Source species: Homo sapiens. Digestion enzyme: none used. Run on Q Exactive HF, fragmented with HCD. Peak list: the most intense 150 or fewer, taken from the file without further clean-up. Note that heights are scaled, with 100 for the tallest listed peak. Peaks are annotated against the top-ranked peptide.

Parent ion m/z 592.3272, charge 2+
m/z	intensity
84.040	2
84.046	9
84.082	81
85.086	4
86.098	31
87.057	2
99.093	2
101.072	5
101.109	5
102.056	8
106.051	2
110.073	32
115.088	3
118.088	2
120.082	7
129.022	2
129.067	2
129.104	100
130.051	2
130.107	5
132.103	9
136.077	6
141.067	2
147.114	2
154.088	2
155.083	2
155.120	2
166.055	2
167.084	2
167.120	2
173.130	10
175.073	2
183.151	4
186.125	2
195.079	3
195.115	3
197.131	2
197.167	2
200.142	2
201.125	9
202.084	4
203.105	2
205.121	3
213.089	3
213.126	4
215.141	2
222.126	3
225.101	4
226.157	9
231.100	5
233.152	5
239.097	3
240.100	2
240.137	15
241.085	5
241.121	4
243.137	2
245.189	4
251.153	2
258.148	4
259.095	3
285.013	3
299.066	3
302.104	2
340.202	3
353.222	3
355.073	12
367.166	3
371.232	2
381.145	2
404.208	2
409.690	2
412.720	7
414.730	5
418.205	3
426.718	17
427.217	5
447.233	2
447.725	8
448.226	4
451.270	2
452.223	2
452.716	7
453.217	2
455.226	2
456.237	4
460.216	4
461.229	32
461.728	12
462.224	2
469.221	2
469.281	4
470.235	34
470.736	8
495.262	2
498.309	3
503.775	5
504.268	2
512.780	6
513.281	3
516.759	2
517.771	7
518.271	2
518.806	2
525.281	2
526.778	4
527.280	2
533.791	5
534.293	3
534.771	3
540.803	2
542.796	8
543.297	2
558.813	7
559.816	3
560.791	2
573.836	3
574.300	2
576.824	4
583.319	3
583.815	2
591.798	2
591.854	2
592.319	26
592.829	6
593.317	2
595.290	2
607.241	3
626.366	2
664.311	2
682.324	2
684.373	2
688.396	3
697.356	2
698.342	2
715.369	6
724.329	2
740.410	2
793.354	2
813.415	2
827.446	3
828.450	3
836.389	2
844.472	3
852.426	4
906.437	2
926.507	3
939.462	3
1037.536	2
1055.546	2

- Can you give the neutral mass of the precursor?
  The value is 1182.640 Da, the product of (m/z − 1.00728) and 2.

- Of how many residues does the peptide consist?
  Residue count: 10.

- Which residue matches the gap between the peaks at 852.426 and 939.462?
  Peak-to-peak difference 87.036; matches serine (S), residue mass 87.032.

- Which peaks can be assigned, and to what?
  y1 132.103
y2 245.189
y4 469.281
y6 684.373
y7 813.415
y8 926.507
y9 1055.546
b2 258.148
b3 371.232
b6 715.369
b7 852.426
b7^2 426.718
b8 939.462
b8^2 470.235
b9^2 526.778
y4-H2O 451.270
y9-H2O 1037.536
b2-H2O 240.137
b2-NH3 241.121
b3-H2O 353.222
b6-H2O 697.356
b6-NH3 698.342
b7-NH3^2 418.205
b8-H2O^2 461.229
b9-H2O^2 517.771
a1 101.109
precursor-H2O^2 583.319
precursor^2 592.319
E-H2O immonium 84.046
K-NH3 immonium 84.082
L/I immonium 86.098
Q immonium 101.072
E immonium 102.056
H immonium 110.073
K-NH3 immonium M+1 85.086
b7^2 M+1 427.217
b8-H2O^2 M+1 461.728
b8-H2O^2 M+2 462.224
b8^2 M+1 470.736
b9-H2O^2 M+1 518.271
b9^2 M+1 527.280
precursor-H2O^2 M+1 583.815
precursor^2 M+1 592.829

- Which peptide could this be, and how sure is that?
  1. KELESQHSIL (almost certain)

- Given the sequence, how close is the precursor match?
  By calculation the m/z is 592.3195, which means an error of +13.0 ppm.

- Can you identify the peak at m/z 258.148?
  m/z 258.148 is identified as b2, representing the first 2 residues (KE), charge 1+.

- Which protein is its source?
  GRIP and coiled-coil domain-containing protein 2 (GCC2, Q8IWJ2), residues 342 to 351.